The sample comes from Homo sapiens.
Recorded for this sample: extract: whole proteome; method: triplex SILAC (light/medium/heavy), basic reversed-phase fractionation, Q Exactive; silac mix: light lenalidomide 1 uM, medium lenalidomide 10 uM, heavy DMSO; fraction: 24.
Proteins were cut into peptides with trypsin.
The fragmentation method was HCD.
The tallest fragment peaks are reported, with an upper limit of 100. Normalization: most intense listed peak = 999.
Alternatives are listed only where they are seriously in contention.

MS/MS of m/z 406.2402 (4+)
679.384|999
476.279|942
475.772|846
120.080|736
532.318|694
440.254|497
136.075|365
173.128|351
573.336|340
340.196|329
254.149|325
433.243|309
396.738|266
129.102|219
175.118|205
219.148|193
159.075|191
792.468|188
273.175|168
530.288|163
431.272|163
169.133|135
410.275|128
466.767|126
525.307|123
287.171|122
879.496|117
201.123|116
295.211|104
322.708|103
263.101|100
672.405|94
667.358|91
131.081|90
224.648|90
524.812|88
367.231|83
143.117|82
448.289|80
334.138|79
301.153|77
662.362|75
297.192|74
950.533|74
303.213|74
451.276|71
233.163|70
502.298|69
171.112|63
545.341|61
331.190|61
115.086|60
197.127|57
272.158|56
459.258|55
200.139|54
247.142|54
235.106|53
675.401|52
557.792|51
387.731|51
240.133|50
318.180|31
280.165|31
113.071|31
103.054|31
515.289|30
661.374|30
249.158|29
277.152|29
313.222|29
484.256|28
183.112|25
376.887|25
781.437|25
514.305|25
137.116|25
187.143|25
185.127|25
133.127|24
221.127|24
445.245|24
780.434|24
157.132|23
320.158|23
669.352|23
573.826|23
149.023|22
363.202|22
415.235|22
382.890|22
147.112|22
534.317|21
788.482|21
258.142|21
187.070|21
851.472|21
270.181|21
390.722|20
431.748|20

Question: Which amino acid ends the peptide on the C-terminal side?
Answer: R, arginine.

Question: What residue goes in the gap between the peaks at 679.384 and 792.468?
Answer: Observed difference: 113.084. Matching residue: leucine or isoleucine (L/I). Residue mass: 113.084.

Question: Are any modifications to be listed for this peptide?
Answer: Nope.

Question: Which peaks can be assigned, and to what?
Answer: 175.118 = y1 +R | 303.213 = y2 +K | 431.272 = y3 +Q | 532.318 = y4 +T | 679.384 = y5 +F | 340.196 = y5^2 | 792.468 = y6 +L | 396.738 = y6^2 | 879.496 = y7 +S | 440.254 = y7^2 | 950.533 = y8 +A | 475.772 = y8^2 | 525.307 = y9^2 +V | 573.826 = y10^2 +P | 382.890 = y10^3 | 200.139 = b2 +AK | 313.222 = b3 +L | 476.279 = b4 +Y | 573.336 = b5 +P | 287.171 = b5^2 | 672.405 = b6 +V | 514.305 = y4-18 | 515.289 = y4-17 | 661.374 = y5-18 | 662.362 = y5-17 | 331.190 = y5-18^2 | 387.731 = y6-18^2 | 466.767 = y8-18^2 | 183.112 = b2-17 | 295.211 = b3-18 | 459.258 = b4-17 | 448.289 = a4 | 545.341 = a5 | 131.081 = AS-28 internal | 143.117 = VA-28 internal | 159.075 = AS internal | 169.133 = PV-28 internal | 171.112 = VA internal | 173.128 = SL-28 internal | 197.127 = PV internal | 201.123 = SL internal | 240.133 = VAS-18 internal | 249.158 = LY-28 internal | 254.149 = ASL-18 internal | 258.142 = VAS internal | 272.158 = ASL internal | 277.152 = LY internal | 502.298 = KLYP internal | 120.080 = imm(F) | 136.075 = imm(Y)

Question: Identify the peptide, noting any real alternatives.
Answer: AKLYPVASLFTQKR - firm

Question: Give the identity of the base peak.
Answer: Peak at m/z 679.384, assigned y5: the last 5 residues (FTQKR), charge 1+.

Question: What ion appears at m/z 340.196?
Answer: m/z 340.196 = y5^2; the last 5 residues (FTQKR), charge 2+.